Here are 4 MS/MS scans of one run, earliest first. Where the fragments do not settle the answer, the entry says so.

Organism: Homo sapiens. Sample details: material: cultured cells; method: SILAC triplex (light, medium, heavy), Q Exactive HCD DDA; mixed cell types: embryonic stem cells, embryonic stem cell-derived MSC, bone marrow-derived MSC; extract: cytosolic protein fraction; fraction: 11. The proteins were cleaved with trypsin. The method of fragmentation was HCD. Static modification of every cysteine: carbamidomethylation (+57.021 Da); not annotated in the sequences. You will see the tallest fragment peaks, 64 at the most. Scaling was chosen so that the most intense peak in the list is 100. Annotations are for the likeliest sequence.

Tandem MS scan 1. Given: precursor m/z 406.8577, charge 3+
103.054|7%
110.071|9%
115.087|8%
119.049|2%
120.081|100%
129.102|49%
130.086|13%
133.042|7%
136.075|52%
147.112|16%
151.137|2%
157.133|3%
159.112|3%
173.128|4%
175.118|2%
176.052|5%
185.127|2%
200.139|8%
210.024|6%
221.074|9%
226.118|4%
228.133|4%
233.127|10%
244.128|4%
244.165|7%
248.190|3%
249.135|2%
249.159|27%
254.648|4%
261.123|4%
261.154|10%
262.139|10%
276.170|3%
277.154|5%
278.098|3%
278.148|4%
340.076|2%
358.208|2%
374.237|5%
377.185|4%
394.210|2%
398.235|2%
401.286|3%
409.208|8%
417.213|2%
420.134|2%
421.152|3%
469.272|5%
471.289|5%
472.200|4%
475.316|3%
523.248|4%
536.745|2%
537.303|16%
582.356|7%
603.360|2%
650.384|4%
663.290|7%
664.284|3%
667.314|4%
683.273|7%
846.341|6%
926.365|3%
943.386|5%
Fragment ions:
y1	147.11
y2	262.14
y3	409.21
y4	523.25
y5	683.27
y6	846.34
y7	943.39
y7(2+)	472.20
b2	276.17
y1-H2O	129.10
y1-NH3	130.09
y2-H2O	244.13
y7-NH3	926.37
internal PY-CO	233.13
internal PY	261.12
internal PYC	421.15
imm(F)	120.08
imm(C(cam))	133.04
imm(Y)	136.08
Possible identities:
#1 FKPYCNFDK	secure

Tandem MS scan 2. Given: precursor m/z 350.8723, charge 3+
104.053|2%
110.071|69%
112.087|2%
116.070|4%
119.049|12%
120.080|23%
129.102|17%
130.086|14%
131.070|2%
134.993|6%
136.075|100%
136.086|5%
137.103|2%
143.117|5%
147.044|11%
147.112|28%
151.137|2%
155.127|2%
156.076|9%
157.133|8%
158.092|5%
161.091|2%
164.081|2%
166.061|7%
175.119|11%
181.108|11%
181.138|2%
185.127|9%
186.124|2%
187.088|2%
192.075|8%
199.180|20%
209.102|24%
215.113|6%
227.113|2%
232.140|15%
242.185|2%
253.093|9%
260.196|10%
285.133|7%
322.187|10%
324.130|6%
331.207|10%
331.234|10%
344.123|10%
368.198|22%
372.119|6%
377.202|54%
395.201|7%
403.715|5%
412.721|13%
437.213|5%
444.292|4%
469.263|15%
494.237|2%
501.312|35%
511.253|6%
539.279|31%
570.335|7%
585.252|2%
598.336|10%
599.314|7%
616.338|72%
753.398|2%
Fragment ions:
y1	175.12
y2	232.14
y3	331.21
y4	444.29
y5	501.31
y6	616.34
y7	753.40
y7(2+)	377.20
y8(2+)	412.72
y9(2+)	469.26
y1-NH3	158.09
y2-NH3	215.11
y6-NH3	599.31
a2	199.18
internal LA-CO	157.13
internal AH-CO	181.11
internal LA	185.13
internal AH	209.10
internal HN(+0.98)	253.09
internal LAH	322.19
internal AHN(+0.98)	324.13
internal LAHN(+0.98)	437.21
imm(H)	110.07
imm(R-NH3)	112.09
Possible identities:
#1 ILAHN(+0.98)GLVGR	secure

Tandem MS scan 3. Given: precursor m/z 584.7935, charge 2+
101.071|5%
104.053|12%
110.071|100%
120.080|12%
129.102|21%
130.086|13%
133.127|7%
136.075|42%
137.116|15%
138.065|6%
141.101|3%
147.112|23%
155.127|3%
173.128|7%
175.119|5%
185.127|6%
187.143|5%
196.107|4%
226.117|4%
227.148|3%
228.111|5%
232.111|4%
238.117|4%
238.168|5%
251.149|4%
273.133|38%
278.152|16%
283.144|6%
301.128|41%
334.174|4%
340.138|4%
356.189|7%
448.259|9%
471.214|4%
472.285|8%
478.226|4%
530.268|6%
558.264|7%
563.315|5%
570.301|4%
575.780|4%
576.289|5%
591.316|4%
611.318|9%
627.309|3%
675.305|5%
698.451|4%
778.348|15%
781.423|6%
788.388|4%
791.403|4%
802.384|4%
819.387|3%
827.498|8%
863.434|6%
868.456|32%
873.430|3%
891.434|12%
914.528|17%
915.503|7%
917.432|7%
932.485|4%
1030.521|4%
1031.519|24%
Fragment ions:
y1	147.11
y2	278.15
y4	448.26
y5	611.32
y7	781.42
y8	868.46
y9	1031.52
b2	301.13
b5	558.26
b7	778.35
b8	891.43
y1-H2O	129.10
y1-NH3	130.09
a2	273.13
a5	530.27
a8	863.43
internal GIY	334.17
imm(M)	104.05
imm(H)	110.07
imm(Y)	136.08
Possible identities:
#1 HYSGIYGLMK	uncertain
#2 HYSGLYGLMK	uncertain

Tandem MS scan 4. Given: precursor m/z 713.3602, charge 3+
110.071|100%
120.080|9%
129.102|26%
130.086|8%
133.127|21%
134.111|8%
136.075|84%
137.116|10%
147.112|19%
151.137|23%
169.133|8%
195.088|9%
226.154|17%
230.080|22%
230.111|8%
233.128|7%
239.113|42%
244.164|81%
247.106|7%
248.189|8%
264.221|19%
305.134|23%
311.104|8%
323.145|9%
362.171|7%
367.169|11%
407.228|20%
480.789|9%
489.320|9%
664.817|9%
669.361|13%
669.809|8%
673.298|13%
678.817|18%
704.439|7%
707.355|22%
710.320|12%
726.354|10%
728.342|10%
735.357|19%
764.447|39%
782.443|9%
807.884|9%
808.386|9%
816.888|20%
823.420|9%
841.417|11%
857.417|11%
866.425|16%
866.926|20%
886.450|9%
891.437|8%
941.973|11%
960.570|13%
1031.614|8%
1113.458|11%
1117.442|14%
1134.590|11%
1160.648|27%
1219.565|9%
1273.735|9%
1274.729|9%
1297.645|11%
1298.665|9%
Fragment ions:
y1	147.11
y2	244.16
y3	407.23
y5	669.36
y6	782.44
y9	1134.59
y10	1297.65
y14(2+)	886.45
b2	239.11
b3	367.17
b6	728.34
b7	841.42
b10	1219.57
b11(2+)	678.82
b12(2+)	735.36
b13(2+)	816.89
b14(2+)	866.43
y1-H2O	129.10
y1-NH3	130.09
y2-H2O	226.15
y15-NH3(2+)	941.97
b6-H2O	710.32
b11-H2O(2+)	669.81
b12-H2O(2+)	726.35
b13-H2O(2+)	807.88
b13-NH3(2+)	808.39
b14-H2O(2+)	857.42
parent-H2O(3+)	707.36
internal TQ	230.11
internal PYT	362.17
imm(H)	110.07
imm(Y)	136.08
b14(2+) isotope	866.93
Possible identities:
#1 HTQPYTIYTNHLYVYPK	secure